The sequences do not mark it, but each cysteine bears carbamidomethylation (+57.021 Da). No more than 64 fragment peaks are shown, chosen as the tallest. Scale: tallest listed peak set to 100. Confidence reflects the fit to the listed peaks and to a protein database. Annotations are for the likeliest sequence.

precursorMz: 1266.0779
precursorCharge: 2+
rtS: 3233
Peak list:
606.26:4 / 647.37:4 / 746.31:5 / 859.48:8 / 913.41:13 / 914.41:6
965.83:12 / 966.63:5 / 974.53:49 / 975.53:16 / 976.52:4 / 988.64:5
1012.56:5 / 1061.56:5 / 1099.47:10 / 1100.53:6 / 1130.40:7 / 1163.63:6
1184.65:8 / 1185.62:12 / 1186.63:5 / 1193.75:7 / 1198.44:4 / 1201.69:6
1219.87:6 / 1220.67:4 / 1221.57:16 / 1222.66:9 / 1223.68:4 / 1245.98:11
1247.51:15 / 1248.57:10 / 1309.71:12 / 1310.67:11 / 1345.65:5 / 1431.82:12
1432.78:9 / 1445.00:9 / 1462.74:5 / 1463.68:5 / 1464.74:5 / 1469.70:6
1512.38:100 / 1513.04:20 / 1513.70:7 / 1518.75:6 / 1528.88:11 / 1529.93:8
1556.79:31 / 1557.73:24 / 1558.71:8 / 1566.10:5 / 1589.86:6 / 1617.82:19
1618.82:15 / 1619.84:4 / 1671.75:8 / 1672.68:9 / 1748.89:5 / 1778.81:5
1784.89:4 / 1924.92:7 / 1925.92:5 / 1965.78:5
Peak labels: y5 (606.26), b5 (647.37), b6 (746.31), b7 (859.48), y7 (913.41), y7 iso1 (914.41), b8 (974.53), b8 iso1 (975.53), y8 (1012.56), b9 (1061.56), y9 (1099.47), y9 iso1 (1100.53), b10 (1221.57), b10 iso1 (1222.66), y11 (1309.71), y11 iso1 (1310.67), b12 (1431.82), b12 iso1 (1432.78), y12 (1469.70), b13 (1518.75), y13 (1556.79), y13 iso1 (1557.73), a14 (1589.86), b14 (1617.82), b14 iso1 (1618.82), y14 (1671.75), y14 iso1 (1672.68), y15 (1784.89), b16 (1924.92), b16 iso1 (1925.92)
Call: VRDFEVIDSCPLSVCFSWEGK at M+1
Chance of being right: 90%
Bond coverage: 10 of 20
Source protein: Uncharacterized protein (CHLRE_16g677000v5, A0A2K3CVB0)
Protein positions: 360-380

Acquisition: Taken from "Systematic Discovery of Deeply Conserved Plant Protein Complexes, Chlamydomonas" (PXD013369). The specimen is from Chlamydomonas reinhardtii. Conditions of this sample: run type: fraction series; material: whole cells; fraction: 50. Protease: trypsin. Fragmented using CID. The fragment scans are low resolution (about ±0.5 m/z).